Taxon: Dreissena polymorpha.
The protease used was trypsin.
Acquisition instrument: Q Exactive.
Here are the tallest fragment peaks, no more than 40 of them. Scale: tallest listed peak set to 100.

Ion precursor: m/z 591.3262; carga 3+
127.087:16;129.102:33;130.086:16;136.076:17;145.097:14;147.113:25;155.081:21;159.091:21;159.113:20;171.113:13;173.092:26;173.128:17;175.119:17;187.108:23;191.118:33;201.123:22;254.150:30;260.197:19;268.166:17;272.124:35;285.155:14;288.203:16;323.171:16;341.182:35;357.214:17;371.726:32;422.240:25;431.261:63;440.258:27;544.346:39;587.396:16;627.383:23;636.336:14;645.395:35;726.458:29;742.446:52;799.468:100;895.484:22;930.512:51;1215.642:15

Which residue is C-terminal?
It is lysine (K).

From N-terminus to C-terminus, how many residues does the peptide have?
18 residues long.

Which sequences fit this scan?
ATVSVVGDIMGPTLGNLK (prob. 99%)

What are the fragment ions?
y1-H2O	129.102
y1-NH3	130.086
a2	145.097
y1	147.113
b2-H2O	155.081
internal VS-CO	159.113
internal LG	171.113
b2	173.092
internal TV-CO	173.128
internal VS	187.108
internal TV	201.123
b3-H2O	254.150
y2	260.197
internal VGD	272.124
internal LGN	285.155
b4-H2O	341.182
y3-NH3	357.214
y7²⁺	371.726
y4	431.261
y5	544.346
y6-H2O	627.383
y6	645.395
y7	742.446
y8	799.468
y9	930.512
y12	1215.642